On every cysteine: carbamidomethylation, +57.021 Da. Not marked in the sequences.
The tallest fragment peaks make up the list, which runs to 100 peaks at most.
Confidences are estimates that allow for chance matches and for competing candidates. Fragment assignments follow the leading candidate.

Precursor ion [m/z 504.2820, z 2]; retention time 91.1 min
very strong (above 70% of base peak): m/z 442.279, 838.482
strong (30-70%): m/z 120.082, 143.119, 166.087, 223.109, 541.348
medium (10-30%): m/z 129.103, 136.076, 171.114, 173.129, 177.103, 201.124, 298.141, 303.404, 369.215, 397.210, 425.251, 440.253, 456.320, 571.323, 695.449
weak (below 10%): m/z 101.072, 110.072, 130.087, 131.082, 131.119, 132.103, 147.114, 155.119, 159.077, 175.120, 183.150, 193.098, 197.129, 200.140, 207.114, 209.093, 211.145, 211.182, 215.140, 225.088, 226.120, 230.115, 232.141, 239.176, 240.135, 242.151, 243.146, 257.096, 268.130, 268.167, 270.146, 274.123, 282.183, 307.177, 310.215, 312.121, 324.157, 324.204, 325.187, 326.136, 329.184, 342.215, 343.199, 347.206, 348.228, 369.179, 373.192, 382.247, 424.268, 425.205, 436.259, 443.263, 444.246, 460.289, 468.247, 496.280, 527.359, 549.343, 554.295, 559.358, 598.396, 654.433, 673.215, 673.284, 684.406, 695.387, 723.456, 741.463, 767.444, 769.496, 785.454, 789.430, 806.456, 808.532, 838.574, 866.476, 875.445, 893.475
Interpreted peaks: 166.087: y1 +F, 223.109: y2 +G, 324.157: y3 +T, 243.146: b2 +NK, 342.215: b3 +V, 443.263: b4 +T, 571.323: b5 +Q, 684.406: b6 +L, 785.454: b7 +T, 226.120: b2-NH3, 324.204: b3-H2O, 325.187: b3-NH3, 425.251: b4-H2O, 554.295: b5-NH3, 767.444: b7-H2O, 329.184: int(VTQ), 343.199: int(TQL), 444.246: int(TQLT), 101.072: immonium Q, 120.082: immonium F
Best hit: NKVTQLTGF - very strong
Modifications: none; Theoretical neutral mass: 1006.5447 Da; Matched intensity: 22%; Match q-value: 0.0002

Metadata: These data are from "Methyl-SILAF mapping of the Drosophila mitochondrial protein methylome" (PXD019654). Derived from Drosophila melanogaster. Peptides were produced with trypsin as the protease. Fragmentation was carried out by HCD.